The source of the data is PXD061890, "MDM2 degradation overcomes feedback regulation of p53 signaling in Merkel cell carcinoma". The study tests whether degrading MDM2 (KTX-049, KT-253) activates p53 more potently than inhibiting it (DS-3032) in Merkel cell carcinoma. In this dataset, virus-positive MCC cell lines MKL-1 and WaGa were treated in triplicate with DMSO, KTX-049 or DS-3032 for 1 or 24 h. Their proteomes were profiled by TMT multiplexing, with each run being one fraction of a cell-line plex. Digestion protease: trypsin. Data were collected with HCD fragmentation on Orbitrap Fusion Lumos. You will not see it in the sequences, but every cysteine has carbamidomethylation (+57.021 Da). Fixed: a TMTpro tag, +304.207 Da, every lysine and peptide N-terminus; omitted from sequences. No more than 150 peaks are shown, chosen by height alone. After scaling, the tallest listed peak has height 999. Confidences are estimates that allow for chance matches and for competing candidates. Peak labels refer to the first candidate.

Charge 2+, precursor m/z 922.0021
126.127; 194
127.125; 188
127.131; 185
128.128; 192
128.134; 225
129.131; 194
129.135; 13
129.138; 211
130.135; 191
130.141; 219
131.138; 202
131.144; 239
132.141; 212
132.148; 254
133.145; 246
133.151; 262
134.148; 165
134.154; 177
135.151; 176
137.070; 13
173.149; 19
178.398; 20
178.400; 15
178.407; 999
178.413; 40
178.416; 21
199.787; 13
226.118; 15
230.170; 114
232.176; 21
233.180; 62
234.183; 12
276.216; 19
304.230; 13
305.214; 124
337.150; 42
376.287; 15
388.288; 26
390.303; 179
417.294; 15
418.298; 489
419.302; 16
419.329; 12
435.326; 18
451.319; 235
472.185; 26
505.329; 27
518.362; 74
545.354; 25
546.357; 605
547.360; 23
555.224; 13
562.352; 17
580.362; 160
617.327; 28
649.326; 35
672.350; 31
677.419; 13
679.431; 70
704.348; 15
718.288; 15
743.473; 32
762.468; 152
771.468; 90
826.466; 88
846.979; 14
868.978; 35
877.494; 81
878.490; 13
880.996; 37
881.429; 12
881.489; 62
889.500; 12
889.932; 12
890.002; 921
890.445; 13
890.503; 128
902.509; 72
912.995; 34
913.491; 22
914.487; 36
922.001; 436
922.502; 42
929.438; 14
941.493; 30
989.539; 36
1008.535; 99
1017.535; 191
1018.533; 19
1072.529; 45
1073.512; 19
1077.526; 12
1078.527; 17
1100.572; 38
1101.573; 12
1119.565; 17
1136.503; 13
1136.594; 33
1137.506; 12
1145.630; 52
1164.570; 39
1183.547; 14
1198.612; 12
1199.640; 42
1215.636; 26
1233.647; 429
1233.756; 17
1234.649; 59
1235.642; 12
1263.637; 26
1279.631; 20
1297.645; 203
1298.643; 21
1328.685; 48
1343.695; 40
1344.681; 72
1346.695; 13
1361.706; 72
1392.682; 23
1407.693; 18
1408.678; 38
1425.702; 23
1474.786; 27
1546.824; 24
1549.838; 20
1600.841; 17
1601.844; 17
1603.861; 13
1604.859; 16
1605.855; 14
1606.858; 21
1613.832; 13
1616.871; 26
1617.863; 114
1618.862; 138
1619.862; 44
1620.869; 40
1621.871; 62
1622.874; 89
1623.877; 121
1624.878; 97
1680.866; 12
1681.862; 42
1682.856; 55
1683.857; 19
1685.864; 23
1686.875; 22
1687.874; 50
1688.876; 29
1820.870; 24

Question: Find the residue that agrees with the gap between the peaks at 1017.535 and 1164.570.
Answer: Peak-to-peak difference 147.035; matches methionine (M) with oxidation, residue mass 147.035.

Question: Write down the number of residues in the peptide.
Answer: It contains 10 residues.

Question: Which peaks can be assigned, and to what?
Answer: 451.319 -> y1 | 580.362 -> y2 | 679.431 -> y3 | 826.466 -> y4 | 941.493 -> y5 | 1072.529 -> y6 | 1297.645 -> y8 | 649.326 -> y8 2+ | 1425.702 -> y9 | 418.298 -> b1 | 546.357 -> b2 | 771.468 -> b4 | 902.509 -> b5 | 1017.535 -> b6 | 1164.570 -> b7 | 1263.637 -> b8 | 1392.682 -> b9 | 562.352 -> y2-H2O | 762.468 -> y4-CH4SO | 877.494 -> y5-CH4SO | 1008.535 -> y6-CH4SO | 1136.594 -> y7-CH4SO | 1233.647 -> y8-CH4SO | 1279.631 -> y8-H2O | 617.327 -> y8-CH4SO 2+ | 1361.706 -> y9-CH4SO | 1407.693 -> y9-H2O | 1408.678 -> y9-NH3 | 704.348 -> y9-H2O 2+ | 1100.572 -> b7-CH4SO | 1199.640 -> b8-CH4SO | 1328.685 -> b9-CH4SO | 390.303 -> a1 | 518.362 -> a2 | 743.473 -> a4 | 989.539 -> a6 | 1235.642 -> a8 | 890.002 -> prec-CH4SO 2+ | 912.995 -> prec-H2O 2+ | 922.001 -> prec 2+ | 472.185 -> int PQMD | 718.288 -> int PQMDM(ox)V | 305.214 -> whole tag | 126.127 -> reporter ion | 127.125 -> reporter ion | 127.131 -> reporter ion | 128.128 -> reporter ion | 128.134 -> reporter ion | 129.131 -> reporter ion | 129.135 -> reporter ion | 129.138 -> reporter ion | 130.135 -> reporter ion | 130.141 -> reporter ion | 131.138 -> reporter ion | 131.144 -> reporter ion | 132.141 -> reporter ion | 132.148 -> reporter ion | 133.145 -> reporter ion | 133.151 -> reporter ion | 134.148 -> reporter ion | 134.154 -> reporter ion | 135.151 -> reporter ion | 419.302 -> b1 iso1 | 547.360 -> b2 iso1 | 878.490 -> y5-CH4SO iso1 | 890.503 -> prec-CH4SO 2+ iso1 | 913.491 -> prec-H2O 2+ iso1 | 922.502 -> prec 2+ iso1 | 1018.533 -> b6 iso1 | 1101.573 -> b7-CH4SO iso1 | 1234.649 -> y8-CH4SO iso1 | 1298.643 -> y8 iso1

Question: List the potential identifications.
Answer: IQPQMDM(ox)VEK
Confidence: high
Alternatives: -

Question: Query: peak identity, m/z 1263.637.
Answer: For m/z 1263.637, the assignment is b8: the first 8 residues (IQPQMDMV), charge 1+.